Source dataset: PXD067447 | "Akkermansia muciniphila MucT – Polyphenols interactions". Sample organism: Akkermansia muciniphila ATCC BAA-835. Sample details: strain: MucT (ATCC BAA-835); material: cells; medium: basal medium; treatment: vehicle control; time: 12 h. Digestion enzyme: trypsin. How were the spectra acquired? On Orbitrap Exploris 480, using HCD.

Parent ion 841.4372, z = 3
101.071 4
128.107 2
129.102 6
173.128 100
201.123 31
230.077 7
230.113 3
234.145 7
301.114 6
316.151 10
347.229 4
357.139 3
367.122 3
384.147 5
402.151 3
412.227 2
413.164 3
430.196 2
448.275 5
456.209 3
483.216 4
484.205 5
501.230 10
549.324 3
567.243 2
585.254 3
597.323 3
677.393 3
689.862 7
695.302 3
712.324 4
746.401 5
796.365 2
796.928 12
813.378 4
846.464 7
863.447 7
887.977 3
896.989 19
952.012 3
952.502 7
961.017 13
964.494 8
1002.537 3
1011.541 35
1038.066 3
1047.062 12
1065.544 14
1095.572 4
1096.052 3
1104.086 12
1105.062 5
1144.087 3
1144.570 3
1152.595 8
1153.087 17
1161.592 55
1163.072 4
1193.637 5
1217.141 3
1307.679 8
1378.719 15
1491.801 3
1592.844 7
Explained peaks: 234.145 y2; 347.229 y3; 448.275 y4; 549.324 y5; 863.447 y8; 964.494 y9; 1065.544 y10; 1193.637 y11; 597.323 y11++; 1307.679 y12; 1378.719 y13; 689.862 y13++; 1491.801 y14; 746.401 y14++; 1592.844 y15; 796.928 y15++; 846.464 y16++; 896.989 y17++; 961.017 y18++; 1011.541 y19++; 1047.062 y20++; 1104.086 y21++; 1161.592 y22++; 201.123 b2; 316.151 b3; 430.196 b4; 501.230 b5; 129.102 y1-H2O; 887.977 y17-H2O++; 952.012 y18-H2O++; 952.502 y18-NH3++; 1002.537 y19-H2O++; 1095.572 y21-NH3++; 1152.595 y22-H2O++; 1153.087 y22-NH3++; 413.164 b4-NH3; 483.216 b5-H2O; 484.205 b5-NH3; 585.254 b6-NH3; 712.324 b7-H2O; 813.378 b8-H2O; 173.128 a2; 230.077 int. DN; 230.113 int. TQ; 301.114 int. DNA; 101.071 imm. Q
Best hit: TVDNATQTVTIANKTTGEQTTLSK
Posterior probability: 99%
Other possibilities: -
Mass error: +1.0 ppm | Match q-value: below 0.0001 | Protein: Uncharacterized protein (Amuc_1099, B2UR40) | Measured neutral mass: 2521.290 Da | Residues the ladder does not order: T1-V2, G17-Q19, S23-K24